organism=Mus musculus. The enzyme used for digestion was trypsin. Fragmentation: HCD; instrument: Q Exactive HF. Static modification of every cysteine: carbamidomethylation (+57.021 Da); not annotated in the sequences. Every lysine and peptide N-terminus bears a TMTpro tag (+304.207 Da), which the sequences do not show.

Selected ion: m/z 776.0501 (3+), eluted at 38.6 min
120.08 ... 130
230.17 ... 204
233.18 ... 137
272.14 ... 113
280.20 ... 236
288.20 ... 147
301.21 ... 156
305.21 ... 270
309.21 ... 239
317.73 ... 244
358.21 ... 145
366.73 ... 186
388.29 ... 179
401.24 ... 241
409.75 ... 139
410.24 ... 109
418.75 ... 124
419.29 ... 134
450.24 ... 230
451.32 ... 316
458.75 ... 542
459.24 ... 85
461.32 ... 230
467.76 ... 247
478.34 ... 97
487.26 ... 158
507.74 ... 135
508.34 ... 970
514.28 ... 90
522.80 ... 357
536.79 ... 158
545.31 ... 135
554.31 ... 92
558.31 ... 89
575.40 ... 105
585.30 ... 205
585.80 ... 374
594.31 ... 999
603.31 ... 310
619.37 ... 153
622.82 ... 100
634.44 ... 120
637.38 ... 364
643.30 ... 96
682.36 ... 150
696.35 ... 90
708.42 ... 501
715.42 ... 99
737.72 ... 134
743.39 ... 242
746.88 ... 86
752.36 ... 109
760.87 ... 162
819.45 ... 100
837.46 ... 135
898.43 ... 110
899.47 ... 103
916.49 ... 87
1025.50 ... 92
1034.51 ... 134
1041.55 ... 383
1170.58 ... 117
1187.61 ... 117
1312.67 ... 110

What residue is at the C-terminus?
Lysine [K].

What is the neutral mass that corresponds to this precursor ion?
2325.128 Da; that is (m/z − 1.00728) times 3.

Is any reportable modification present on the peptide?
Yes. Modification entry: phosphorylation on S4.

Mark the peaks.
* 120.08 = Imm-F
* 272.14 = RD internal
* 305.21 = tag ion
* 309.21 = b2^2
* 358.21 = b3-NH3^2
* 366.73 = b3^2
* 401.24 = b4-H3PO4^2
* 451.32 = y1
* 458.75 = b5-H3PO4^2
* 461.32 = b1
* 487.26 = b6-H3PO4^2
* 507.74 = b5^2
* 508.34 = y2
* 536.79 = b7-H3PO4^2
* 594.31 = b8-H3PO4^2
* 619.37 = y3-H2O
* 622.82 = b9-H3PO4^2
* 637.38 = y3
* 643.30 = b8^2
* 696.35 = b10-H3PO4^2
* 708.42 = y4
* 715.42 = b3-NH3
* 743.39 = precursor-H3PO4^3
* 760.87 = b11-H3PO4^2
* 819.45 = y5-H2O
* 837.46 = y5
* 916.49 = b5-H3PO4
* 1041.55 = y7
* 1187.61 = b8-H3PO4
* 1312.67 = y10

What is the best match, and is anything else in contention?
RRDS[Phospho]DGVDGFEAEGK (confident, 99%)

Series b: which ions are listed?
b1, b2, b3, b5 and b8.

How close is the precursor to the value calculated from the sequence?
The m/z calculates to 776.0489, so the error is +1.6 ppm.

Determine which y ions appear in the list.
y1, y2, y3, y4, y5, y7 and y10.

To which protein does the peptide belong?
Zinc finger RNA-binding protein (Zfr, O88532), residues 1051 to 1065.